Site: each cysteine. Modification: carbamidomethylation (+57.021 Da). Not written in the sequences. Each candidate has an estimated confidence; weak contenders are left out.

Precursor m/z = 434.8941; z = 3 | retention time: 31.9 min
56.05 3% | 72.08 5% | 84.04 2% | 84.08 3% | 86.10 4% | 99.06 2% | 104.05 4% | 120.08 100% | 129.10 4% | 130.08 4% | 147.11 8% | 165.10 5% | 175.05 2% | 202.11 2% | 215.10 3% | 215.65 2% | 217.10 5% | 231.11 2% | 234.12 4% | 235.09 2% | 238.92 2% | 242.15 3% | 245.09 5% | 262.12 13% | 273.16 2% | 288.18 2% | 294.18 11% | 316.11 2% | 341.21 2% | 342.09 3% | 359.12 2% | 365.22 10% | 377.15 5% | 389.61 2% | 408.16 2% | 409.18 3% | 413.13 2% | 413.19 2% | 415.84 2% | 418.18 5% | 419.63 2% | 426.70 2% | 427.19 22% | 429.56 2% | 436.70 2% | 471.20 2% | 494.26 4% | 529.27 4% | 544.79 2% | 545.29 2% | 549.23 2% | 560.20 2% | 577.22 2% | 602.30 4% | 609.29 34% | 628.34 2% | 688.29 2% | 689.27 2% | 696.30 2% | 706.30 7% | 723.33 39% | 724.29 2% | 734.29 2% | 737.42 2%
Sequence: no peptide assigned
Precursor neutral mass: 1301.660 Da

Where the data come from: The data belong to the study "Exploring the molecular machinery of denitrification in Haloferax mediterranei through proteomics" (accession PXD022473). Sampled organism(s): Haloferax mediterranei ATCC 33500. Experimental condition: strain: R-4 (ATCC 33500); material: membrane fraction (detergent micelles); genotype: wild type; treatment: anaerobic with 50 mM nitrate (denitrifying); time: 6 days anaerobic incubation; medium: 20% salt water with 0.5% yeast extract; extract: Triton X-100 solubilised membrane proteins; method: reversed-phase peptide LC, positive ESI QTOF, Auto MS/MS. Proteins were subjected to digestion with trypsin. Fragmentation mode: CID.